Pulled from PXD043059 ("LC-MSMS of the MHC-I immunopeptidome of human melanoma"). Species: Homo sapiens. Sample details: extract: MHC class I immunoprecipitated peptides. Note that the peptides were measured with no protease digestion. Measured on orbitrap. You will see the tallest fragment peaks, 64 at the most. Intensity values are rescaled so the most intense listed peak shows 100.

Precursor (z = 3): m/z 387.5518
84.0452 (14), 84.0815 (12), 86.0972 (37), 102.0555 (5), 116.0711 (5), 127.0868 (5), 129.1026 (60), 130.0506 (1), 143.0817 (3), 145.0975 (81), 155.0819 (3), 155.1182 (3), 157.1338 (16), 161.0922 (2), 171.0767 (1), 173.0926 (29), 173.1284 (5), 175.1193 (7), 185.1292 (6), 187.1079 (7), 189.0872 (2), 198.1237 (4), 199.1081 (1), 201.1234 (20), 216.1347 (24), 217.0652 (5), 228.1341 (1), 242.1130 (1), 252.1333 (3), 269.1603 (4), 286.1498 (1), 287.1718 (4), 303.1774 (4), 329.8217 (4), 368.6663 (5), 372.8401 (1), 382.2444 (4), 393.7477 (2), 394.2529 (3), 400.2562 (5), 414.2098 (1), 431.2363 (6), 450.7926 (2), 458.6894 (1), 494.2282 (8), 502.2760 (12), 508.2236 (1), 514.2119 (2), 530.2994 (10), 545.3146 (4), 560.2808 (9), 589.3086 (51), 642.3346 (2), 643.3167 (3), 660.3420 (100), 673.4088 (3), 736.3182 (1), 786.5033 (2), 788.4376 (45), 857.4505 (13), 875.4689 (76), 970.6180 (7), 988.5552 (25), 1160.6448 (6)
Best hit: TAISKASAQQR, probability 99%
Modifications: none | Elemental formula: C47H85N17O17 | Mass error: +2.3 ppm | Bonds covered: 10 of 10 | Protein: ATP-dependent RNA helicase DHX15 (DHX15, O43143) | Precursor neutral mass: 1159.634 Da
Fragment ions: 84.0452: imm Q-NH3, 84.0815: imm K-NH3, 86.0972: imm L/I, 145.0975: a2, 155.0819: b2-H2O, 157.1338: internal-AI-CO, 173.0926: b2, 173.1284: internal-IS-CO, 175.1193: y1, 185.1292: internal-AI, 198.1237: internal-SK-H2O, 201.1234: internal-IS, 216.1347: internal-SK, 269.1603: internal-SKA-H2O, 286.1498: y2-NH3, 287.1718: internal-SKA, 303.1774: y2, 400.2562: internal-AISK, 414.2098: y3-NH3, 431.2363: y3, 502.2760: y4, 530.2994: y10++, 589.3086: y5, 643.3167: y6-NH3, 660.3420: y6, 788.4376: y7, 875.4689: y8, 988.5552: y9, 1160.6448: precursor